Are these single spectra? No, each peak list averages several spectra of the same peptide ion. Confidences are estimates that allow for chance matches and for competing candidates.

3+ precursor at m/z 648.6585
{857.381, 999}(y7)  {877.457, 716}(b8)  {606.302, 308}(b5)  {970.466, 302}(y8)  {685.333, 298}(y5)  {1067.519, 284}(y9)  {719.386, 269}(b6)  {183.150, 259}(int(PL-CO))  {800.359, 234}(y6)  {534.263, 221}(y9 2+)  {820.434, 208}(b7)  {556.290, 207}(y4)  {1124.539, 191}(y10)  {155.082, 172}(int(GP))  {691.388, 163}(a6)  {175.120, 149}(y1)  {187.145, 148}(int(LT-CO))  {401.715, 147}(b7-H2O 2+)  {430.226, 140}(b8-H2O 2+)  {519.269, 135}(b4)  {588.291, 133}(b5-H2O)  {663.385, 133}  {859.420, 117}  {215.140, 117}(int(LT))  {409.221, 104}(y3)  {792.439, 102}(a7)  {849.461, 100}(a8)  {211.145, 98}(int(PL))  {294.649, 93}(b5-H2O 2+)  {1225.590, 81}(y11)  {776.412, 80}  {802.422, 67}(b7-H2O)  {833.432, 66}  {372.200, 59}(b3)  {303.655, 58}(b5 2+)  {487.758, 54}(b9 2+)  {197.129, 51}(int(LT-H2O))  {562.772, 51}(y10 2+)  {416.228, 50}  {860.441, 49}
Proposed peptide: RTNFSLTGPLGDEFSFR
How sure: near certain
Theoretical neutral mass: 1942.9537 Da
Share of listed intensity explained: 93%
Cleavages seen: 13 of 16

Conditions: Sample origin: Escherichia coli. The spectra were recorded with HCD fragmentation.